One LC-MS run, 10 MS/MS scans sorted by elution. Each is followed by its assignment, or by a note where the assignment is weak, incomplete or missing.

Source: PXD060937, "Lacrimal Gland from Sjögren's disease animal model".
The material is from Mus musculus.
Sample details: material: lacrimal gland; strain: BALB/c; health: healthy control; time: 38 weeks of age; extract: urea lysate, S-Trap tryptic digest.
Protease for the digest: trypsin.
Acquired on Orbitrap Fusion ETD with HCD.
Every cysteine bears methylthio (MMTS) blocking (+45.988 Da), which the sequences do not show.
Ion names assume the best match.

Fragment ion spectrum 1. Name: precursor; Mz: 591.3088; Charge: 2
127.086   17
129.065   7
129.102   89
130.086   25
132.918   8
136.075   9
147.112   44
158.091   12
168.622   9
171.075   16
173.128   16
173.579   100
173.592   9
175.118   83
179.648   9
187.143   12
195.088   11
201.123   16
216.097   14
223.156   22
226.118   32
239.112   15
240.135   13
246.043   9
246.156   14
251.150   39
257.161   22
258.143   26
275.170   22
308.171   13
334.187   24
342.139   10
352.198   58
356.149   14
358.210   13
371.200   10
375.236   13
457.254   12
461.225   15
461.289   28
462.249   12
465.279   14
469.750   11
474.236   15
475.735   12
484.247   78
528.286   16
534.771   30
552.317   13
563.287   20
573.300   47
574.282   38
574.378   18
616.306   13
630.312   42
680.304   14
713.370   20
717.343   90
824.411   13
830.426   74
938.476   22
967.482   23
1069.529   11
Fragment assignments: 129.10 (y1-H2O) | 130.09 (y1-NH3) | 147.11 (y1) | 187.14 (a2) | 257.16 (y2-H2O) | 258.14 (y2-NH3) | 275.17 (y2) | 334.19 (b3-H2O) | 352.20 (b3) | 465.28 (b4) | 475.74 (y8-NH3(2+)) | 484.25 (y8(2+)) | 534.77 (y9(2+)) | 552.32 (b5) | 630.31 (y5) | 717.34 (y6) | 830.43 (y7) | 967.48 (y8)
Putative peptide: ITHLSPEEQK 0.99
Formula: C51H84N14O18; Error: -4.9 ppm; Explained intensity: 44%; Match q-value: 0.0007; From protein: Polypeptide N-acetylgalactosaminyltransferase 3 (Galnt3, P70419); Protein's organism: Mus musculus; Measured neutral mass: 1180.603 Da

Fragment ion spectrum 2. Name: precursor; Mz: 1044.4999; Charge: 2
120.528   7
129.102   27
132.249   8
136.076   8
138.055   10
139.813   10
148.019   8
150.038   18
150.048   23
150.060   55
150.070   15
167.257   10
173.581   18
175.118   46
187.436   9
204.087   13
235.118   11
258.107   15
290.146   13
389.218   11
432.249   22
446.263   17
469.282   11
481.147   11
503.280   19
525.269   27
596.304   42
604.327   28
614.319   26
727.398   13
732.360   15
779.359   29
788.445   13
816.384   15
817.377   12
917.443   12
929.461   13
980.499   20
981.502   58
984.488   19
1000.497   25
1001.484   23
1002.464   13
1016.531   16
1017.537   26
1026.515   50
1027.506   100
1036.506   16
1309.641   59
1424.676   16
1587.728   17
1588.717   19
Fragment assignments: 136.08 (immonium Y) | 175.12 (y1) | 779.36 (b7) | 984.49 (y7) | 1309.64 (y10) | 1424.68 (y11) | 1587.73 (y12)
Putative peptide: KTDGVYDPVEYEKYPER 0.90
Formula: C94H138N22O32; Error: +0.2 ppm; Explained intensity: 17%; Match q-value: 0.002; From protein: Alpha-aminoadipic semialdehyde synthase, mitochondrial (Aass, Q99K67); Protein's organism: Mus musculus; Measured neutral mass: 2086.985 Da

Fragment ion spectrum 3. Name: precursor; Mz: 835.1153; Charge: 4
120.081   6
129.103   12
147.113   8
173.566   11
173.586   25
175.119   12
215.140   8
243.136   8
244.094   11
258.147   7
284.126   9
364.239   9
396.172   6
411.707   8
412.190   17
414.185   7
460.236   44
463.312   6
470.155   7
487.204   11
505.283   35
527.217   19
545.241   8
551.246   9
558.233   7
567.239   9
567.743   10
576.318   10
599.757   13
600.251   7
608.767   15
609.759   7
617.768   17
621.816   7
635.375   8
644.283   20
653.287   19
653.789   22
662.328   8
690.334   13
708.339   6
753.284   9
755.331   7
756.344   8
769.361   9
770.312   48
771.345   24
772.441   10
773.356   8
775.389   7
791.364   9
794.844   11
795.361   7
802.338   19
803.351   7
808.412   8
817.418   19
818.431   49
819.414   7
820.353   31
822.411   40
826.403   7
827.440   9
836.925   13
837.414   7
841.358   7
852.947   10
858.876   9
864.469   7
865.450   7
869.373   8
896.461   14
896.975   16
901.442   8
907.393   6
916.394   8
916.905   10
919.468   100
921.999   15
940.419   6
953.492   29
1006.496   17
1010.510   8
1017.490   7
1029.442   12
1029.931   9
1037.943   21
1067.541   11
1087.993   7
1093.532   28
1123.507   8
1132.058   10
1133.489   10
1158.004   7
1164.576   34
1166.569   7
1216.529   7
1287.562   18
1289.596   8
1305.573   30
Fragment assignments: 120.08 (immonium F) | 129.10 (y1-H2O) | 147.11 (y1) | 258.15 (y2-NH3) | 284.13 (internal PGE) | 396.17 (b3-H2O) | 411.71 (y7(2+)) | 412.19 (internal PGEQ) | 414.19 (b3) | 460.24 (y8(2+)) | 527.22 (internal PGEQD) | 551.25 (b4) | 558.23 (b10-H2O(2+)) | 567.24 (b10(2+)) | 567.74 (b10(2+) M+1) | 608.77 (b11-H2O(2+)) | 617.77 (b11(2+)) | 644.28 (b12-H2O(2+)) | 653.29 (b12(2+)) | 653.79 (b12(2+) M+1) | 708.34 (y6-NH3) | 794.84 (b15(2+)) | 802.34 (b7-H2O) | 820.35 (b7) | 822.41 (y7) | 858.88 (b16(2+)) | 901.44 (y8-H2O) | 907.39 (b17-H2O(2+)) | 916.39 (b17(2+)) | 919.47 (y8) | 1006.50 (y9) | 1029.44 (b19-NH3(2+)) | 1037.94 (b19(2+)) | 1093.53 (y10) | 1133.49 (b10) | 1158.00 (b22-NH3(2+)) | 1164.58 (y11) | 1216.53 (b11-H2O) | 1287.56 (b12-H2O) | 1305.57 (b12)
Putative peptide: EFHHGPDPTDTAPGEQDQDVASSPPESSFQK 0.99
Formula: C142H205N39O55; Error: -3.7 ppm; Explained intensity: 50%; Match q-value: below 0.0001; From protein: Endoplasmic reticulum resident protein 44 (Erp44, Q9D1Q6); Protein's organism: Mus musculus; Measured neutral mass: 3336.432 Da

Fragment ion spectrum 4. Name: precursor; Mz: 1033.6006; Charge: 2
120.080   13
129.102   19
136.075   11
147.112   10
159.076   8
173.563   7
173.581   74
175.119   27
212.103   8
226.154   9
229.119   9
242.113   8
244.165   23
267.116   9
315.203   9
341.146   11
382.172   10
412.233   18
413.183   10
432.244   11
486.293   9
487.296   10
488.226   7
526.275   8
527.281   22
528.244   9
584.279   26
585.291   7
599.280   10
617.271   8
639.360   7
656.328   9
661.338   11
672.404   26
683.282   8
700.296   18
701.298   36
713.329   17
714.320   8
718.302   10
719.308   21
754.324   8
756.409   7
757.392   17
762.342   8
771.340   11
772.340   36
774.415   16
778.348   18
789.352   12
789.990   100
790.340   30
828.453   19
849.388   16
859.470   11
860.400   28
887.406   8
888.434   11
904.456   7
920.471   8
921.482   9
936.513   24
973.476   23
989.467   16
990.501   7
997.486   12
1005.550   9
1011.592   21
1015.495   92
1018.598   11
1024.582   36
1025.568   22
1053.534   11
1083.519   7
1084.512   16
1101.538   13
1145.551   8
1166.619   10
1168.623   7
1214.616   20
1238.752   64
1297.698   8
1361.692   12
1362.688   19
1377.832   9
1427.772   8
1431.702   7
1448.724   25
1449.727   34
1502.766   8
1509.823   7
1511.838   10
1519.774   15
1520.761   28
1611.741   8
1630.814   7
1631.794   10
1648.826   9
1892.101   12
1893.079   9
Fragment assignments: 175.12 (y1) | 488.23 (b5) | 789.99 (y15(2+)) | 828.45 (b8) | 1024.58 (parent-H2O(2+)) | 1238.75 (y12) | 1297.70 (b13) | 1377.83 (y13-NH3) | 1511.84 (b15) | 1892.10 (b19)
Putative peptide: LTSADALRPSVVSITGPLIR 0.90
Formula: C91H160N26O28; Error: -1.4 ppm; Explained intensity: 18%; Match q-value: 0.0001; From protein: Stalled ribosome sensor GCN1 (Gcn1, E9PVA8); Protein's organism: Mus musculus; Measured neutral mass: 2065.187 Da

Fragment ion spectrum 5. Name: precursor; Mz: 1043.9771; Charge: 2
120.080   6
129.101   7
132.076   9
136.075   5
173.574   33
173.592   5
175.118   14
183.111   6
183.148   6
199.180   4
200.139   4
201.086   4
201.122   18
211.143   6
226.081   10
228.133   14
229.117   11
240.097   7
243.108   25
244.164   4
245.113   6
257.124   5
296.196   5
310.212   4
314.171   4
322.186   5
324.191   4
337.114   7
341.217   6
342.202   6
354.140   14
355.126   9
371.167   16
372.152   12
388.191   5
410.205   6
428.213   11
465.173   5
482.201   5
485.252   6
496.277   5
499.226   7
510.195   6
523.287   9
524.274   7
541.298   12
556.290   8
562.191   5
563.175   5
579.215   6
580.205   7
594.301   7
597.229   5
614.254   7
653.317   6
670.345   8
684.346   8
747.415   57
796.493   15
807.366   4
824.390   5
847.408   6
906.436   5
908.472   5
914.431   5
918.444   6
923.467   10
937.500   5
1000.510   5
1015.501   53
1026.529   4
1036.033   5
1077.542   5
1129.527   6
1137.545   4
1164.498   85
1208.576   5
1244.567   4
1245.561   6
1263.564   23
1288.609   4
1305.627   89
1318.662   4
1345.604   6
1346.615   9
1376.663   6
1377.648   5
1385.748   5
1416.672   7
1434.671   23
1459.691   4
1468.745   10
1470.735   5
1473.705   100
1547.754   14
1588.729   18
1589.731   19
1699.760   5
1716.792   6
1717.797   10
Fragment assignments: 120.08 (immonium F) | 136.08 (immonium Y) | 175.12 (y1) | 183.15 (internal PL-CO) | 211.14 (internal PL) | 226.08 (b2-NH3) | 243.11 (b2) | 257.12 (internal QQ) | 310.21 (internal PLV) | 322.19 (y2) | 354.14 (b3-NH3) | 371.17 (b3) | 372.15 (internal QQD) | 482.20 (b4-NH3) | 485.25 (y3) | 499.23 (b4) | 556.29 (y4) | 597.23 (b5-NH3) | 614.25 (b5) | 684.35 (y5) | 807.37 (b7-NH3) | 824.39 (b7) | 847.41 (y6) | 906.44 (b8-NH3) | 918.44 (y7) | 923.47 (b8) | 1015.50 (y8) | 1164.50 (y9) | 1263.56 (y10) | 1376.66 (y11) | 1473.71 (y12) | 1588.73 (y13) | 1589.73 (y13 M+1) | 1699.76 (y14-NH3) | 1716.79 (y14) | 1717.80 (y14 M+1)
Putative peptide: NQQQDPLVCPAYQAYFR 0.99
Formula: C92H135N25O27S2; Error: -0.2 ppm; Explained intensity: 47%; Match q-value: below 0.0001; Measured neutral mass: 2085.940 Da

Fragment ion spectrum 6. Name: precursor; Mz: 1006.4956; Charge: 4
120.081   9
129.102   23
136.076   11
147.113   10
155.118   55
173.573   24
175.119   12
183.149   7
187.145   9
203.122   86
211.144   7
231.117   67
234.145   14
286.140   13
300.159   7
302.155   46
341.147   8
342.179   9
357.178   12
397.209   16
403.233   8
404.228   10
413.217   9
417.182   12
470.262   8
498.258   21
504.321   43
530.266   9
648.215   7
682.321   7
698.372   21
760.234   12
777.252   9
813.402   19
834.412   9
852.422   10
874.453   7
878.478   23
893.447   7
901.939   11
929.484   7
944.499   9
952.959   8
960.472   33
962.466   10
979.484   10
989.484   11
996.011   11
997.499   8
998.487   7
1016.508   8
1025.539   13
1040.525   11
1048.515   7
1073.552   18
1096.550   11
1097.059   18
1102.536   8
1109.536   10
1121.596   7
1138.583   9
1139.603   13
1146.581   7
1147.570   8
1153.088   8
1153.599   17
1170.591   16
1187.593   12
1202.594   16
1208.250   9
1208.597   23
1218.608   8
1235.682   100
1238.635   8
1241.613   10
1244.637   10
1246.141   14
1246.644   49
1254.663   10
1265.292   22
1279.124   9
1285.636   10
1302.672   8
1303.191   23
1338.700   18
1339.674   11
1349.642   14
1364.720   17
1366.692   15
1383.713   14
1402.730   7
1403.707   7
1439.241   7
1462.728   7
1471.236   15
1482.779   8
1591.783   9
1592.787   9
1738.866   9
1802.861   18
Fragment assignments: 120.08 (immonium F) | 129.10 (y1-H2O) | 136.08 (immonium Y) | 147.11 (y1) | 203.12 (a2) | 231.12 (b2) | 234.15 (y2) | 286.14 (internal AVD) | 300.16 (internal DAL) | 302.16 (b3) | 341.15 (internal PDQ) | 357.18 (internal DQI) | 397.21 (y3) | 417.18 (internal MAVD) | 498.26 (y4) | 698.37 (y6) | 813.40 (y7) | 901.94 (y15(2+)) | 960.47 (y8) | 1016.51 (y17(2+)) | 1073.55 (y9) | 1102.54 (b22-NH3(2+)) | 1202.59 (y10) | 1208.25 (y33(3+)) | 1208.60 (b24-NH3(2+)) | 1279.12 (y22(2+)) | 1285.64 (y11-CH4SO) | 1349.64 (y11) | 1462.73 (y12) | 1471.24 (y26(2+)) | 1738.87 (y15-CH4SO) | 1802.86 (y15)
Putative peptide: VMAVDALASSHPLSSPADEIKTPDQIM[+15.9949]ELFDSITYSK 0.99
Formula: C176H280N42O61S2; Error: -0.2 ppm; Explained intensity: 39%; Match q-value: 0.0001; From protein: Aminopeptidase N (Anpep, P97449); Protein's organism: Mus musculus; Measured neutral mass: 4021.953 Da

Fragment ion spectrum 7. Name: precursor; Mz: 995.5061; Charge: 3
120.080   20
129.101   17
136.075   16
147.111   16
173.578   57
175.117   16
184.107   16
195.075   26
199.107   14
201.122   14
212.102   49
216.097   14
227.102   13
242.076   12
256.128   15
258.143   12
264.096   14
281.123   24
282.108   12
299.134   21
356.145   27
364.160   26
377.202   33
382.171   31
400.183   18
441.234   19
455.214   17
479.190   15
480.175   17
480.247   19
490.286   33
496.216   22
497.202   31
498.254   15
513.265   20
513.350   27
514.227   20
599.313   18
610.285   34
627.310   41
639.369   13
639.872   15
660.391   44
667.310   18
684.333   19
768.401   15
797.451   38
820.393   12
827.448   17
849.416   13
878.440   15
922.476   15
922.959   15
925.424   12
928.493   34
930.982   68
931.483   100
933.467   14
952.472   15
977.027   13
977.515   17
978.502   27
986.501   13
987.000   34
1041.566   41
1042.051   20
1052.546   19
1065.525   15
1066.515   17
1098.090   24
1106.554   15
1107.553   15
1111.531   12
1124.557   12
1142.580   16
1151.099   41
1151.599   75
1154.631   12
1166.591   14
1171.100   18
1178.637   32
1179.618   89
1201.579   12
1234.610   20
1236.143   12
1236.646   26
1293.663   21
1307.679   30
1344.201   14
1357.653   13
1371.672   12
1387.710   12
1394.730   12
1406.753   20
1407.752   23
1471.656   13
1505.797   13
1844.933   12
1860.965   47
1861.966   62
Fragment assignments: 129.10 (y1-H2O) | 147.11 (y1) | 184.11 (a2) | 195.08 (b2-NH3) | 199.11 (internal PT) | 212.10 (b2) | 216.10 (internal TN) | 227.10 (internal EP) | 256.13 (internal GPT) | 258.14 (y2-H2O) | 281.12 (b3-H2O) | 282.11 (b3-NH3) | 299.13 (b3) | 356.15 (internal EPE) | 377.20 (y3) | 382.17 (b4-H2O) | 400.18 (b4) | 441.23 (internal PTLE) | 455.21 (internal PEEV) | 490.29 (y4) | 496.22 (b5-H2O) | 497.20 (b5-NH3) | 513.27 (internal PSTNL) | 514.23 (b5) | 599.31 (a6) | 610.29 (b6-NH3) | 627.31 (b6) | 660.39 (y6) | 667.31 (b7-NH3) | 684.33 (b7) | 797.45 (y7) | 922.48 (y16-NH3(2+)) | 928.49 (y8) | 930.98 (y16(2+)) | 931.48 (y16(2+) M+1) | 977.52 (b10-H2O) | 978.50 (b10-NH3) | 986.50 (y17-H2O(2+)) | 987.00 (y17-NH3(2+)) | 1041.57 (y9) | 1106.55 (b11-H2O) | 1107.55 (b11-H2O M+1) | 1124.56 (b11) | 1142.58 (y20-NH3(2+)) | 1151.10 (y20(2+)) | 1151.60 (y20(2+) M+1) | 1171.10 (y21-NH3(2+)) | 1178.64 (y10) | 1179.62 (y21(2+)) | 1236.14 (y22(2+)) | 1236.65 (y22(2+) M+1) | 1307.68 (y11) | 1406.75 (y12) | 1407.75 (y12 M+1) | 1505.80 (y13) | 1860.97 (y16) | 1861.97 (y16 M+1)
Putative peptide: NPSTNLGPTLEPEEVVEHLMHGILTEK 0.99
Formula: C130H210N34O44S; Error: +0.1 ppm; Explained intensity: 70%; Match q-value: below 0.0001; From protein: Estradiol 17-beta-dehydrogenase 11 (Hsd17b11, Q9EQ06); Protein's organism: Mus musculus; Measured neutral mass: 2983.496 Da

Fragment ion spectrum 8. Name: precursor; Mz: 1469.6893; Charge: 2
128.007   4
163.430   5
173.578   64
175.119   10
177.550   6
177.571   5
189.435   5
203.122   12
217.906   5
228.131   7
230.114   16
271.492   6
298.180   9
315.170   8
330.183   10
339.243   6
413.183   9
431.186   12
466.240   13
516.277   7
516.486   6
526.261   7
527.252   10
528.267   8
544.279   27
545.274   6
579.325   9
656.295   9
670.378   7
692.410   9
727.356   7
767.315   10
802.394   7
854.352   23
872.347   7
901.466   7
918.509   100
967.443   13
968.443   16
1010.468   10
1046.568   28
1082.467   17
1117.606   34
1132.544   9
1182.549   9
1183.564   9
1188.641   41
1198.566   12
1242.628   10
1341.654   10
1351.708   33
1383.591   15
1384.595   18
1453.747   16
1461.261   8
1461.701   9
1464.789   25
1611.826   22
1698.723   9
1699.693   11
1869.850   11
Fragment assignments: 175.12 (y1) | 230.11 (b2) | 413.18 (b4-H2O) | 431.19 (b4) | 516.28 (a5) | 526.26 (b5-H2O) | 527.25 (b5-NH3) | 544.28 (b5) | 767.32 (y6) | 854.35 (y7) | 967.44 (y8) | 968.44 (y8 M+1) | 1082.47 (y9) | 1383.59 (y12) | 1384.60 (y12 M+1)
Putative peptide: TQSNLPTSLEGLSNLSDVDLSCNDLTR 0.90
Formula: C119H200N34O48S2; Error: -1.9 ppm; Explained intensity: 24%; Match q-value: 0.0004; From protein: Protein flightless-1 homolog (Flii, Q9JJ28); Protein's organism: Mus musculus; Measured neutral mass: 2937.364 Da

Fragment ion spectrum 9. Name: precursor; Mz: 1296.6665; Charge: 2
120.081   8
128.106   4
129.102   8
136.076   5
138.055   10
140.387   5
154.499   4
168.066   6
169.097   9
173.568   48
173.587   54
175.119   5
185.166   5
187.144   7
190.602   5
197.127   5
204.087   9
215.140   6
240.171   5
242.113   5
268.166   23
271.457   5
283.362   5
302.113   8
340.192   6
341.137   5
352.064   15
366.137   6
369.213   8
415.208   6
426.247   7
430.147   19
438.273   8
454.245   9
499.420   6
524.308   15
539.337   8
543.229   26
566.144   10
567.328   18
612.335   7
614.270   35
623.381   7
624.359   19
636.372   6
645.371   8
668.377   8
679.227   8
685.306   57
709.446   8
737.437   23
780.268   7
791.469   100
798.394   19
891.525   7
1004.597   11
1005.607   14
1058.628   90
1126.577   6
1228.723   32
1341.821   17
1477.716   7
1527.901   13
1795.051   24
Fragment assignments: 129.10 (y1-H2O) | 136.08 (immonium Y) | 268.17 (internal PGL) | 352.06 (b3) | 369.21 (internal LTPG) | 454.25 (internal PGLW) | 524.31 (y4) | 566.14 (b5-H2O) | 567.33 (internal PGLWL) | 623.38 (y5) | 679.23 (b6-H2O) | 780.27 (b7-H2O) | 791.47 (y7) | 1058.63 (y10) | 1228.72 (y12) | 1341.82 (y13) | 1527.90 (y14) | 1795.05 (y17)
Putative peptide: CDSMTLTPGLWLGLPAVPAVTLYK 0.90
Formula: C119H190N26O32S3; Error: -0.7 ppm; Explained intensity: 42%; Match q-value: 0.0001; From protein: Pyridoxal-dependent decarboxylase domain-containing protein 1 (Pdxdc1, Q99K01); Protein's organism: Mus musculus; Measured neutral mass: 2591.318 Da

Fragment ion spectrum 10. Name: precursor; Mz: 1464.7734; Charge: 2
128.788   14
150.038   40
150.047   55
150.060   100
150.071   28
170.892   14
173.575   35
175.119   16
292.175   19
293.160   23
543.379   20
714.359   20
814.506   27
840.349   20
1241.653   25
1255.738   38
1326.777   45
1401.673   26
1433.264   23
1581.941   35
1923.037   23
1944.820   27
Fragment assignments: 814.51 (y8) | 1255.74 (y13) | 1326.78 (y14) | 1401.67 (b14-NH3) | 1581.94 (y17)
Putative peptide: VAGM[+15.9949]LQNFEGNAVAAIAGGLVDAEALVALK 0.60 or other 0.40
Measured neutral mass: 2927.532 Da